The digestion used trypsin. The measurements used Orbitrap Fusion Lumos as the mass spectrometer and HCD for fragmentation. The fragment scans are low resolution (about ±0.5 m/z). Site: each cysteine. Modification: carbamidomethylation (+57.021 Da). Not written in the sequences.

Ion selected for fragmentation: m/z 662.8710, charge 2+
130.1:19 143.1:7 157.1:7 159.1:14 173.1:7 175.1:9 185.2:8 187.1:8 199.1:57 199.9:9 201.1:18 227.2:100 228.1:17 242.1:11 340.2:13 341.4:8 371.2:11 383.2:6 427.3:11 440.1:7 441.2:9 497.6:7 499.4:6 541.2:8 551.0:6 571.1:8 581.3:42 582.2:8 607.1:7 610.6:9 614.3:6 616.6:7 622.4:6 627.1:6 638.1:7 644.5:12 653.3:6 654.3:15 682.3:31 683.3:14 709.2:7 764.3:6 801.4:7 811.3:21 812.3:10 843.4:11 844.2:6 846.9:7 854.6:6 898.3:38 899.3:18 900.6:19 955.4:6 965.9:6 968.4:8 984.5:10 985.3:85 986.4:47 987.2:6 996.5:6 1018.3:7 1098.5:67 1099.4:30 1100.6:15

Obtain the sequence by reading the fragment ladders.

The precursor at m/z 662.8710 with charge 2+ has a neutral mass of 1323.727 Da.

y ions read from the C-terminal end; the starting point is water plus a proton (19.018):
y ion 185.2: +166.2 = residues left unassigned
y ion 242.1: +56.9 = G
y ion 371.2: +129.1 = E
y ion 581.3: +210.1 = a gap (could be L/I + P, in either order)
y ion 682.3: +101.0 = T
y ion 811.3: +129.0 = E
y ion 898.3: +87.0 = S
y ion 985.3: +87.0 = S
y ion 1098.5: +113.2 = L/I
Gap from the last y ion to MH+: 226.2 = a gap (could be E + P, or L/I + L/I, in either order)

From the N-terminus, the b series, with one proton (1.007) as its origin:
b2 227.2: +226.2 = a gap (could be E + P, or L/I + L/I, in either order)
b3 340.2: +113.0 = L/I
b4 427.3: +87.1 = S

What the steps support is <gap 226.2>LSSET<gap 210.1>EG<gap 166.2>; they leave the rest open. Read L as L or I.

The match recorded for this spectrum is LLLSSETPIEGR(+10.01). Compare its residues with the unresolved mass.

The gap of 226.2 is LL, calculated 226.168.
The gap of 210.1 is PI, calculated 210.137.
The gap of 166.2 is R(+10.01), calculated 166.109.
The peptide's calculated mass is 1323.727 Da.

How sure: 0.99
Peak labels: 185.2 (y1); 199.1 (a2); 227.2 (b2); 242.1 (y2); 340.2 (b3); 371.2 (y3); 427.3 (b4); 581.3 (y5); 582.2 (y5 13C); 682.3 (y6); 683.3 (y6 13C); 811.3 (y7); 812.3 (y7 13C); 898.3 (y8); 899.3 (y8 13C); 968.4 (y9-NH3); 985.3 (y9); 986.4 (y9 13C); 1098.5 (y10); 1099.4 (y10 13C)